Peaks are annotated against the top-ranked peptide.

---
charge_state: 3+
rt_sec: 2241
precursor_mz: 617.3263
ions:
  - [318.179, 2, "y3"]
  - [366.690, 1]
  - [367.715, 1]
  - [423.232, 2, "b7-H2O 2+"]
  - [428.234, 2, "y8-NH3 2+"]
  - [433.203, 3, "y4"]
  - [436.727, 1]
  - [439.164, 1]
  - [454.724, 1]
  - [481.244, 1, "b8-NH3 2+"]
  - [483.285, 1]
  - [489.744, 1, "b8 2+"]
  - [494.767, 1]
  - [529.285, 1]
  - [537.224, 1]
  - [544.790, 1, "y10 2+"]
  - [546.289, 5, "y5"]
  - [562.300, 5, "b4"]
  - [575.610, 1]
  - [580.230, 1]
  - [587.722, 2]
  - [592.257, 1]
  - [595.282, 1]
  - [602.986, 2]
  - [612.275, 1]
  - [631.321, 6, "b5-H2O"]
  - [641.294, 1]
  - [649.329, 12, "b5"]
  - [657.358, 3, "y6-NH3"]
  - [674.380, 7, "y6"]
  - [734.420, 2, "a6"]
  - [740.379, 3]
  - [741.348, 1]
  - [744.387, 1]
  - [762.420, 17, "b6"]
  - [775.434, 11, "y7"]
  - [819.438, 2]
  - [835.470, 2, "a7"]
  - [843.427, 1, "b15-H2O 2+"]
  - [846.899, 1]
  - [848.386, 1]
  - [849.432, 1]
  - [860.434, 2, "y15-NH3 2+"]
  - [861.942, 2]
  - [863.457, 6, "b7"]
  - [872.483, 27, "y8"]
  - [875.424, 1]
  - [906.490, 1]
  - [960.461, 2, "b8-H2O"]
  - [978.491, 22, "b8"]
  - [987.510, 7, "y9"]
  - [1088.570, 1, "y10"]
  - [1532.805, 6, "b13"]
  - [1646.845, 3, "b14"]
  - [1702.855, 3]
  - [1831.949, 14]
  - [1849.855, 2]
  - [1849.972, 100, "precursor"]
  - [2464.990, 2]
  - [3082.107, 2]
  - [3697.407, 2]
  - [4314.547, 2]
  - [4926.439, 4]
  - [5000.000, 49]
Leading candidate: IRYESLTDPTKLDNGK
Estimated confidence: 0.99
PTMs: none | Calculated mass: 1848.9581 Da | Error: -0.6 ppm | Backbone bonds with an ion: 11 of 15 | Neutral mass: 1848.957 Da

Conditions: The sample material stems from Adineta vaga. Recorded for this sample: material: whole animal soluble protein extract. Digestion protease: trypsin. Spectra were acquired on timsTOF Pro.